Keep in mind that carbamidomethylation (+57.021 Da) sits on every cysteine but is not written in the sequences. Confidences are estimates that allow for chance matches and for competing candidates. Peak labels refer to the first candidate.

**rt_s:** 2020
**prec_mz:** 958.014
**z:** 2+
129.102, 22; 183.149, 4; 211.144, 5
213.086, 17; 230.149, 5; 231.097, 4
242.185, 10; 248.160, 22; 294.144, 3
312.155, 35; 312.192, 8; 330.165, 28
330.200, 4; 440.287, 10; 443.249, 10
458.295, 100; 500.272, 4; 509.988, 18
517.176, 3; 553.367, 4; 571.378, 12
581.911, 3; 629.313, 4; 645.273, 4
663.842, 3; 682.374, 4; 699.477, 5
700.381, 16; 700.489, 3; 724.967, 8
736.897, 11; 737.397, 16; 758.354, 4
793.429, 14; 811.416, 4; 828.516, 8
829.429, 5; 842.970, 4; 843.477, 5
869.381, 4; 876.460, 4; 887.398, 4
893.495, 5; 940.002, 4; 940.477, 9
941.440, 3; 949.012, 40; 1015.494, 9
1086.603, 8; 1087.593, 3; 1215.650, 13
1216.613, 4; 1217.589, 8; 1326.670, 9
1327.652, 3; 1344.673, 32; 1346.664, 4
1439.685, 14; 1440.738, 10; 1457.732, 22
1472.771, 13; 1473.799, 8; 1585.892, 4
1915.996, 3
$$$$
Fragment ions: y_2 +TK = 248.16, y_4 +PL = 458.30, y_5 +L = 571.38, y_6 +K = 699.48, y_7 +E = 828.52, y_9 +EE = 1086.60, y_10 +E = 1215.65, y_12 +KE = 1472.77, y_12²⁺ = 736.90, y_13²⁺ +I = 793.43, y_14²⁺ +V = 842.97, y_15²⁺ +T = 893.50, b_2 +ET = 231.10, b_3 +V = 330.17, b_4 +I = 443.25, b_6 +KE = 700.38, b_7 +E = 829.43, b_12 = 1457.73, y_1-H2O = 129.10, y_2-H2O = 230.15, y_4-H2O = 440.29, y_5-H2O = 553.37, y_11-H2O = 1326.67, y_11-H2O²⁺ = 663.84, b_2-H2O = 213.09, b_3-H2O = 312.16, b_6-H2O = 682.37, b_7-H2O = 811.42, b_8-NH3 = 941.44, p-H2O²⁺ = 949.01, int. LP-CO = 183.15, int. LP = 211.14, int. IK = 242.19, int. PLT = 312.19, int. IKEE = 500.27, int. EEEE = 517.18, y_12²⁺ M+1 = 737.40, y_14²⁺ M+1 = 843.48
Putative peptide: ETVIKEEEEEKLPLTK
Est. probability: 99%
Alternatives: none in contention
PTMs: none
Calculated monoisotopic mass: 1914.0197 Da
Intensity explained: 74%
Bond coverage: 11 of 15
Protein match: GA-binding protein subunit beta-2 (GABPB2, Q8TAK5)
Protein positions: 319-334
Observed mass: 1914.013 Da
Residues the ladder does not order: K5-E6, P13-L14, T15-K16

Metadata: organism=Homo sapiens. Which fragmentation method? HCD.